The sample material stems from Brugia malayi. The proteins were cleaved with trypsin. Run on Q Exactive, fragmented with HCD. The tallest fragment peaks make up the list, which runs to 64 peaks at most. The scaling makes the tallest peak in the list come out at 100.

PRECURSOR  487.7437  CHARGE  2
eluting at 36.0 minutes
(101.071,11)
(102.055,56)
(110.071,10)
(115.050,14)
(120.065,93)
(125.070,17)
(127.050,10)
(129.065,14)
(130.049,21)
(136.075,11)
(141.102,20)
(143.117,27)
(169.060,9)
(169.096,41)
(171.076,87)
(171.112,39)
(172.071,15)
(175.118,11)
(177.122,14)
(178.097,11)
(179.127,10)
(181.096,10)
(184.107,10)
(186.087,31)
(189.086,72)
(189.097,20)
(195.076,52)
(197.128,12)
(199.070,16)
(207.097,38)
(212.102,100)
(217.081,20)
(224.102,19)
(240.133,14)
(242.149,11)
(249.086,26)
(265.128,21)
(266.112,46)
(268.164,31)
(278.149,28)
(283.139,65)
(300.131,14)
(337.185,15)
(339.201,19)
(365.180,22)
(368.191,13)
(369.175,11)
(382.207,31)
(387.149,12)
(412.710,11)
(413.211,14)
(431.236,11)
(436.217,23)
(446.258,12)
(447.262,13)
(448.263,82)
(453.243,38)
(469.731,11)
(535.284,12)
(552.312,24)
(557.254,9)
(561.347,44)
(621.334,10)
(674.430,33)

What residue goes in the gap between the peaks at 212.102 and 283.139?
Delta = 71.037; match: alanine (A) (residue mass 71.037).

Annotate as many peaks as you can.
y1 +T = 120.065, y2 +S = 207.097, b2 +NP = 212.102, b3 +A = 283.139, b4 +V = 382.207, b5 +A = 453.243, b6 +V = 552.312, y1-H2O = 102.055, y2-H2O = 189.086, b2-NH3 = 195.076, b3-H2O = 265.128, b3-NH3 = 266.112, b4-NH3 = 365.180, b5-NH3 = 436.217, b6-NH3 = 535.284, b7-H2O = 621.334, a2 = 184.107, int PA-CO = 141.102, int AV-CO = 143.117, int PA = 169.096, int AV = 171.112, int SE-H2O = 199.070, int SE = 217.081, int AVA = 242.149, int PAV = 268.164, int PAVA = 339.201

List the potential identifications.
1) NPAVAVSEST | 99%

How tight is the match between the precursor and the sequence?
theoretical_mz=487.7431; error=+1.2 ppm.

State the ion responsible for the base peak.
Peak m/z 212.102 -> b2: the first 2 residues (NP), charge 1+.

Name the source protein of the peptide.
Small nuclear ribonucleoprotein Sm D2 (bma-snr-4, A0A0H5SL87), residues 112 to 121.